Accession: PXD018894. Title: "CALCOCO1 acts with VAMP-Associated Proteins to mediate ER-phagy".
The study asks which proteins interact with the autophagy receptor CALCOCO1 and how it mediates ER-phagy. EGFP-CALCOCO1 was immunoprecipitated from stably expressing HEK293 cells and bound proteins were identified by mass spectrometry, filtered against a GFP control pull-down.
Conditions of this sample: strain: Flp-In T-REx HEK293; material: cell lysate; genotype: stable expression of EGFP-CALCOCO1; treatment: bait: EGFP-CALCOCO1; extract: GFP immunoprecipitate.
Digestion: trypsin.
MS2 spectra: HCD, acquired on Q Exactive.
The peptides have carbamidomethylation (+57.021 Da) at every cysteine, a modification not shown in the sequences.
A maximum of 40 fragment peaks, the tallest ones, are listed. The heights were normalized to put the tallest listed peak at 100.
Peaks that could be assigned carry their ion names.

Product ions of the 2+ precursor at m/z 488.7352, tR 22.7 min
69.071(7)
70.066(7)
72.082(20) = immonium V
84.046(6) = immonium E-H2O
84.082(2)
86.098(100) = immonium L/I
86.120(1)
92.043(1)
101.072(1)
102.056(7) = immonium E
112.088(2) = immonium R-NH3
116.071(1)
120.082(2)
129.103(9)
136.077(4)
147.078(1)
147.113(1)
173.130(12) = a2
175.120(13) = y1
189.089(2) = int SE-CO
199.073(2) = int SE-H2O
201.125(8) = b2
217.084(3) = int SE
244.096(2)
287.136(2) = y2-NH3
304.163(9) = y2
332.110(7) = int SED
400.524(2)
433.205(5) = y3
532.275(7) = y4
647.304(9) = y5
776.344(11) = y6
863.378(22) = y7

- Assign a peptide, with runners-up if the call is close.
  ISEDVEER
Confidence: 0.99
Other contenders: nothing close

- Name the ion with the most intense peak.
  At m/z 86.098 the ion is immonium L/I, which denotes the immonium ion of leucine or isoleucine.

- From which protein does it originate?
  Microfibrillar-associated protein 1 (MFAP1, P55081), residues 93 to 100.

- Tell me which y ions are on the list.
  y1, y2, y3, y4, y5, y6 and y7.